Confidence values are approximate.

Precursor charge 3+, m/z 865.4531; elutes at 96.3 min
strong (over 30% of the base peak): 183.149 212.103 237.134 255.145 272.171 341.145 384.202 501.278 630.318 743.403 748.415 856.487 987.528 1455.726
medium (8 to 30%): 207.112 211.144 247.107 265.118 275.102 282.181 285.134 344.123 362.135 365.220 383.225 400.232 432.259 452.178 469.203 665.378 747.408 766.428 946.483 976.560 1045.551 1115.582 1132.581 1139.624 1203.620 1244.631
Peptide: VHFPALTPIYPNEQMLLETQPR (almost certain, 99%)
Calculated mass: 2593.3363 Da
Bond coverage: 15 of 21
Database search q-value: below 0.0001
From protein: Transcription termination factor Rho (rho, A0A0B6AF57)
Position in protein: 132-153
Taxon: Priestia megaterium
Precursor neutral mass: 2593.337 Da
Residues the ladder does not order: V1-H2, P4-L6, P8-I9, P11-N12, P21-R22
Peak labels: 743.40 y6, 501.28 y4, 630.32 y5, 856.49 y7, 384.20 b3, 987.53 y8, 1455.73 y12, 272.17 y2, 237.13 b2, 212.10 int PN, 341.15 int PNE, 748.42 b7-H2O, 183.15 int PI-CO, 255.15 y2-NH3, 469.20 int PNEQ, 1115.58 y9, 766.43 b7, 1139.62 b10, 211.14 int PI, 1244.63 y10, 665.38 b6, 976.56 b9, 282.18 int PAL, 400.23 y3, 285.13 int HF
Likely interfering peptide: EYSFASVCVNPTWVK, charge 2, m/z 865.42; its peaks: 432.26 y3, 946.48 y8, 1045.55 y9, 1132.58 y10, 1203.62 y11

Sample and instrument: Species of origin: Priestia megaterium NBRC 15308 = ATCC 14581. Conditions of this sample: strain: NBRC 15308 (ATCC 14581). The proteins underwent trypsin digestion. Data acquired on Q Exactive.